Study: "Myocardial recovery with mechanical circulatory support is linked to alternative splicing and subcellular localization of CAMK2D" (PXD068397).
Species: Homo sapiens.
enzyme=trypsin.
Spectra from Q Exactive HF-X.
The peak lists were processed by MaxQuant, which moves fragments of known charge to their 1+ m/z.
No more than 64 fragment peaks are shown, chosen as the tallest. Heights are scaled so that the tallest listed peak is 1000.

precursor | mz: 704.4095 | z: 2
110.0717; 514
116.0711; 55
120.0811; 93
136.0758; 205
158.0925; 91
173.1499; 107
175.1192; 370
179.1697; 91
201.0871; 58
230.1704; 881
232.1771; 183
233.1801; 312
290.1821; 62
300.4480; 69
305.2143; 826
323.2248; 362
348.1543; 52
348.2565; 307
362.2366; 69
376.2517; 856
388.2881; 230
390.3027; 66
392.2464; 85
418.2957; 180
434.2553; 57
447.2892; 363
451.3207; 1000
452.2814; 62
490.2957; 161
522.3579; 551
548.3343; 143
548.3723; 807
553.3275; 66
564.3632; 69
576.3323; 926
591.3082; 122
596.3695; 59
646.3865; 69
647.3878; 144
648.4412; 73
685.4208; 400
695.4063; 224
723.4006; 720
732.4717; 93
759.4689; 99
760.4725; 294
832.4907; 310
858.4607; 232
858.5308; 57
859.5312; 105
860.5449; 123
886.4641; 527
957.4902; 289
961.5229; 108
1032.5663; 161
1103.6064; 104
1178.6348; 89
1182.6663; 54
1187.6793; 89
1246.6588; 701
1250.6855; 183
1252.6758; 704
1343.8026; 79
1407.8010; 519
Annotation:
- 120.0811: immonium F
- 136.0758: immonium Y
- 201.0871: internal-AE
- 305.2143: intact tag
- 348.1543: internal-AEF
- 348.2565: a1
- 376.2517: b1
- 447.2892: b2
- 451.3207: y1
- 522.3579: y2
- 548.3343: a3
- 576.3323: b3
- 685.4208: y3
- 695.4063: precursor-H2O 2+
- 723.4006: b4
- 832.4907: y4
- 886.4641: b5
- 1032.5663: y6
Best candidate: [+304.2071]-AAEFYAK[+304.2071], probability 0.99
PTMs: a TMTpro tag on the N-terminus and a TMTpro tag on K7
Elemental formula: C54[13C]14H104N10[15N]4O17
Monoisotopic mass: 1406.8055 Da
Intensity explained: 45%
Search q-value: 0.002
Protein match: 1-acyl-sn-glycerol-3-phosphate acyltransferase beta (AGPAT2, O15120)
Location: 23-29
Protein's organism: Homo sapiens